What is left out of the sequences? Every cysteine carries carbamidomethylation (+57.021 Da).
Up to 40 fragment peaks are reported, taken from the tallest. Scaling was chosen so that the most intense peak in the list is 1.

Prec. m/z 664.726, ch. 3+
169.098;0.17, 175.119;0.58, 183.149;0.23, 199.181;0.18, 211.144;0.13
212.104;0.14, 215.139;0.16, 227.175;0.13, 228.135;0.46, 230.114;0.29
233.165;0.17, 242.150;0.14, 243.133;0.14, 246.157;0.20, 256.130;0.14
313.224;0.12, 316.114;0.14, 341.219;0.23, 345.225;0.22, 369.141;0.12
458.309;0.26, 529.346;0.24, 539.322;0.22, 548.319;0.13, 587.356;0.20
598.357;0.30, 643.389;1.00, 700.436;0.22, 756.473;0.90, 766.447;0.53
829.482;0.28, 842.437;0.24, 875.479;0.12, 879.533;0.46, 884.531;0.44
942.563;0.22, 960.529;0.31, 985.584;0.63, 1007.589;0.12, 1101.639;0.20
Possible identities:
#1 AGVIKEPALQTQINALVAR, 99%
Mods: none
Molecular formula: C88H154N26O26
Theoretical neutral mass: 1991.1528 Da
Intensity explained: 68%
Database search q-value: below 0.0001
Source protein: Alpha-2-macroglobulin (MXAN_0585, Q1DES0)
Location: 1247-1265
Measured neutral mass: 1991.156 Da
Order not fixed by the main ion series: A1-V3, K5-E6, P7-A8
Peak annotations:
643.389	y6
756.473	y7
985.584	y9
175.119	y1
766.447	b8
228.135	b3
879.533	b9
884.531	y8
598.357	b6
230.114	internal QT
458.309	y4
529.346	y5
341.219	b4
345.225	y3
246.157	y2
169.098	internal PA
212.104	internal QT-H2O
242.150	internal LQ
548.319	y10-H2O²⁺
1007.589	b10
313.224	a4

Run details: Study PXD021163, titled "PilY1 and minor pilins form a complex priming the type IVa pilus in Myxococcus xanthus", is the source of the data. Taxon: Myxococcus xanthus DK 1622. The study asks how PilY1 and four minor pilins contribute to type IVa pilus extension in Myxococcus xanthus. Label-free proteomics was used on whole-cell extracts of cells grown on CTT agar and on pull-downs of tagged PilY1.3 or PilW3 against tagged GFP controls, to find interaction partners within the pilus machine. Experimental condition: strain: DK1622 derivative. The digestion used trypsin. The instrument in this experiment was Q Exactive.